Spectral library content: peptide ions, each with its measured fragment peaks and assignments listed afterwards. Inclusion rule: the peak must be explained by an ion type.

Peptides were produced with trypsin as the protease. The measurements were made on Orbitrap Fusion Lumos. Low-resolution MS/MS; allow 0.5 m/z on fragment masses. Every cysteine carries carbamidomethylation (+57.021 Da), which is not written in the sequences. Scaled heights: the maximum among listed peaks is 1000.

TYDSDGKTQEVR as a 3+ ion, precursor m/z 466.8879
Mz 567.9 Int 1000 "y10++"
Mz 237.1 Int 473 "a2"
Mz 632.4 Int 375 "y5"
Mz 510.4 Int 307 "y9++"
Mz 558.9 Int 220 "y10-H2O++"
Mz 649.5 Int 211 "y11++"
Mz 409.2 Int 173 "y7++"
Mz 932.6 Int 125 "y8"
Mz 817.6 Int 124 "y7"
Mz 274.2 Int 122 "y2"
Mz 457.9 Int 109 "y8-H2O++"
Mz 531.4 Int 99 "y4"
Mz 265.2 Int 77 "b2"
Mz 614.4 Int 57 "y5-H2O"
Mz 760.6 Int 54 "y6"
Mz 403.3 Int 50 "y3"
Mz 175.1 Int 48 "y1"
Confidence in the match: high

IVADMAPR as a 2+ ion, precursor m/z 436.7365
Mz 660.3 Int 1000 "y6"
Mz 474.3 Int 291 "y4"
Mz 759.4 Int 286 "y7"
Mz 185.2 Int 204 "a2"
Mz 589.3 Int 132 "y5"
Mz 213.2 Int 86 "b2"
Mz 380.3 Int 73 "y7++"
Mz 573.4 Int 58 "a6"
Mz 742.4 Int 58 "y7-NH3"
Mz 272.3 Int 56 "y2"
Mz 255.2 Int 53 "y2-NH3"
Mz 175.1 Int 37 "y1"
Mz 343.3 Int 37 "y3"
Mz 698.5 Int 24 "b7"
Confidence in the match: high

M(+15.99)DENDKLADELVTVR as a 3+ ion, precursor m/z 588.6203
Mz 474.4 Int 1000 "y4"
Mz 831.5 Int 852 "y7"
Mz 902.6 Int 830 "y8"
Mz 570.4 Int 772 "y5-NH3"
Mz 716.4 Int 528 "y6"
Mz 375.3 Int 524 "y3"
Mz 809.2 Int 471 "y14++"
Mz 751.5 Int 449 "y13++"
Mz 1015.6 Int 444 "y9"
Mz 582.8 Int 443 "prec-H2O+++"
Mz 525.0 Int 286 "b9++"
Mz 749.4 Int 220 "b6"
Mz 1177.6 Int 211 "b10"
Mz 621.3 Int 181 "b5"
Mz 458.4 Int 164 "b8-H2O++ or y12+++"
Mz 263.2 Int 156 "b2"
Mz 431.9 Int 140 "b7++"
Mz 392.3 Int 138 "b3"
Mz 274.2 Int 137 "y2"
Mz 467.2 Int 131 "b8++"
Confidence in the match: high

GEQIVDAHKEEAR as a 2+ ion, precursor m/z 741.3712
Mz 713.4 Int 1000 "b7"
Mz 955.5 Int 898 "y8"
Mz 1054.6 Int 877 "y9"
Mz 732.8 Int 770 "prec-H2O++"
Mz 840.5 Int 455 "y7"
Mz 769.4 Int 444 "y6"
Mz 648.5 Int 443 "y11++"
Mz 1167.6 Int 393 "y10"
Mz 632.3 Int 349 "y5"
Mz 642.4 Int 329 "b6"
Mz 315.1 Int 285 "b3"
Mz 685.4 Int 266 "a7"
Confidence in the match: high

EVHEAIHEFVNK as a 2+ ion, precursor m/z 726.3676
Mz 612.5 Int 1000 "y10++"
Mz 717.6 Int 792 "prec-H2O++"
Mz 1086.7 Int 543 "y9"
Mz 957.5 Int 476 "y8"
Mz 773.4 Int 328 "y6"
Mz 1191.6 Int 312 "b10"
Mz 886.5 Int 276 "y7"
Mz 1092.6 Int 272 "b9"
Mz 261.1 Int 248 "y2"
Mz 566.3 Int 233 "b5"
Mz 366.3 Int 215 "b3"
Mz 661.4 Int 198 "b6-H2O"
Mz 473.4 Int 189 "b8++"
Mz 945.5 Int 185 "b8"
Mz 548.3 Int 178 "b5-H2O"
Mz 1223.7 Int 174 "y10"
Mz 507.4 Int 163 "y4"
Mz 679.5 Int 152 "b6"
Mz 546.8 Int 147 "b9++"
Mz 495.3 Int 145 "b4"
Mz 636.3 Int 140 "y5"
Mz 1173.6 Int 130 "b10-H2O"
Mz 927.5 Int 126 "b8-H2O"
Mz 1074.5 Int 124 "b9-H2O"
Mz 348.2 Int 122 "b3-H2O"
Mz 816.4 Int 118 "b7"
Mz 1305.7 Int 116 "b11"
Mz 477.3 Int 111 "b4-H2O"
Mz 1068.6 Int 110 "y9-H2O"
Mz 940.5 Int 108 "y8-NH3"
Mz 360.3 Int 97 "y3"
Mz 662.2 Int 90 "b6-H2O 13C"
Mz 244.2 Int 77 "y2-NH3"
Mz 596.6 Int 65 "b10++"
Confidence in the match: high